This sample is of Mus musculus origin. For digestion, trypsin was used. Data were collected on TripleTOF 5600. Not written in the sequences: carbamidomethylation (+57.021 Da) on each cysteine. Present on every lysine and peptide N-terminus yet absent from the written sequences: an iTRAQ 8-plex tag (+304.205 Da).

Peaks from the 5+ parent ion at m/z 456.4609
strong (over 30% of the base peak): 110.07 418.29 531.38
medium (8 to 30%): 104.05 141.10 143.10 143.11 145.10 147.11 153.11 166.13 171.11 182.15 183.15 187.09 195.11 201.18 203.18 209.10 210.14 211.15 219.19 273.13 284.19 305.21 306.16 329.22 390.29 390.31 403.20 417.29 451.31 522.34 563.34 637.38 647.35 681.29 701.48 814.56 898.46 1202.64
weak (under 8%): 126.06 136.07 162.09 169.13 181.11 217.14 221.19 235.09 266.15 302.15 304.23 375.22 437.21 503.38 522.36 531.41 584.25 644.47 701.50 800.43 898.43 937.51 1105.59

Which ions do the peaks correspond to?
451.31: y1+; 522.36: y2+; 637.38: y3+; 800.43: y4+; 937.51: y5+; 1105.59: y7+; 1202.64: y8+; 418.29: b1+; 531.38: b2+; 644.47: b3+; 701.48: b4+; 814.56: b5+; 390.31: a1+; 503.38: a2+; 195.11: int. PP; 266.15: int. PPA; 284.19: int. ILG; 302.15: int. GLM; 403.20: int. PPAH; 681.29: int. PPAHYD; 104.05: immonium M; 110.07: immonium H; 136.07: immonium Y; 305.21: whole tag

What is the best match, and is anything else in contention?
LILGLMMPPAHYDAK
How sure: firm

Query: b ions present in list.
b1, b2, b3, b4 and b5.